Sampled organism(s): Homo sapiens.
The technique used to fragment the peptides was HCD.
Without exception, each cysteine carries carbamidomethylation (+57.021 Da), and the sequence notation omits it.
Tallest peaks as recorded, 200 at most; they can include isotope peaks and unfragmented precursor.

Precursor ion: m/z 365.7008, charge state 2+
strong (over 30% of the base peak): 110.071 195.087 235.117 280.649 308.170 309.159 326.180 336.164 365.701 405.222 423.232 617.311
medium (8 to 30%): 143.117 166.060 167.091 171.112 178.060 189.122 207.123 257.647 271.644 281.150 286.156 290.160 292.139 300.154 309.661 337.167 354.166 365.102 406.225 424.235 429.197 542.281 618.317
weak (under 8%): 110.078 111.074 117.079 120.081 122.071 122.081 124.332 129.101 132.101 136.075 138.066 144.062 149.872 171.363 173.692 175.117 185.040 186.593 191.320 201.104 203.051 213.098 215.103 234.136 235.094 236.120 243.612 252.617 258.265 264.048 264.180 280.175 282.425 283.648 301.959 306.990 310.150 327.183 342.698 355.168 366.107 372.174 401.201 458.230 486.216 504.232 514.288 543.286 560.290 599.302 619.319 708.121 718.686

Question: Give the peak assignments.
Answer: y1 132.101, y2 189.122, y3 326.180, y4 423.232, y5 560.290, y5^2 280.649, y6 617.311, y6^2 309.159, b2 171.112, b3 308.170, b4 405.222, b5 542.281, b5^2 271.644, b6 599.302, b6^2 300.154, b3-18 290.160, a2 143.117, a3 280.175, a5 514.288, precursor^2 365.701, int. GH-28 167.091, int. GH 195.087, int. HP-28 207.123, int. HP 235.117, int. GHP 292.139, int. HPH 372.174, int. GHPH 429.197, H immonium 110.071, H immonium isotope 111.074, int. HP isotope 236.120, y5^2 isotope 281.150, y6^2 isotope 309.661, y3 isotope 327.183, b4 isotope 406.225, y4 isotope 424.235, b5 isotope 543.286, y6 isotope 618.317, y6 2nd isotope 619.319

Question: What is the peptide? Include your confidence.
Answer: IGHPHGL
Conf.: 99%